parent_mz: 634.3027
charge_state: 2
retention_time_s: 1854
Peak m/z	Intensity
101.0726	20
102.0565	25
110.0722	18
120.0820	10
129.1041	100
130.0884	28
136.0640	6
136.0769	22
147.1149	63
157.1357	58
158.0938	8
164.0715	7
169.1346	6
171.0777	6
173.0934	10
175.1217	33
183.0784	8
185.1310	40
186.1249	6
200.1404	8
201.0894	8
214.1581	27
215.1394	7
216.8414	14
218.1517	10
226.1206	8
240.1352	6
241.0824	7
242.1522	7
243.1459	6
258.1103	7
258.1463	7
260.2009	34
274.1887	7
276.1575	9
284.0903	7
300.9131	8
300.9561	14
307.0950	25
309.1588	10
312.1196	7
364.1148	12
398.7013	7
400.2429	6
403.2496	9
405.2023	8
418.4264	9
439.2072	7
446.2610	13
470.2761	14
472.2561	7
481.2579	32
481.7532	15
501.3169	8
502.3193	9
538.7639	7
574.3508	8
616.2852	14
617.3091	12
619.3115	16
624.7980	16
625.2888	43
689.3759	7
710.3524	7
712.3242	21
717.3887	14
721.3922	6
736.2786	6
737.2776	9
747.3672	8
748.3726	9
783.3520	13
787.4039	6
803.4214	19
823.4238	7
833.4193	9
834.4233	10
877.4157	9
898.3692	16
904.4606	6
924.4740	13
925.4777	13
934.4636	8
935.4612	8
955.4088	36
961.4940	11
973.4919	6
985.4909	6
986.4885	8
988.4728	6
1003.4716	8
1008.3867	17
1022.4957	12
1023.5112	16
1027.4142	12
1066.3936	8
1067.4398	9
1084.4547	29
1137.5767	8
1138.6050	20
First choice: (+27.99)-YDGTNDKGELK [favoured, 65%]; or (+27.99)-YDGTNDKGEIK [outside chance, 25%]
Mass alone cannot separate the I and L versions.
Peak identities (top candidate): {"y1-NH3": 130.0884, "imm(Y)": 136.0769, "y1": 147.1149, "a1": 164.0715, "y2": 260.2009, "b2": 307.0950, "b3": 364.1148, "y4": 446.2610, "y9++": 481.2579, "y10++": 538.7639, "y5": 574.3508, "parent-H2O++": 625.2888, "y6": 689.3759, "y7": 803.4214, "y8": 904.4606, "y9": 961.4940, "b9": 1008.3867}

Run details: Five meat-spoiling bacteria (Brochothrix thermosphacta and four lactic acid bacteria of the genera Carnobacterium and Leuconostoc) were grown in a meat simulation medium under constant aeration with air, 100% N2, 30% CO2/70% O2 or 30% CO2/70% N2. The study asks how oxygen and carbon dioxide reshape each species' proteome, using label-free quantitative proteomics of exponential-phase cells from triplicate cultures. The sample: material: bacterial cells; medium: meat simulation medium; time: exponential growth phase. Proteins were proteolysed with trypsin. Peptides were fragmented with HCD and the spectra were recorded on Q Exactive HF-X.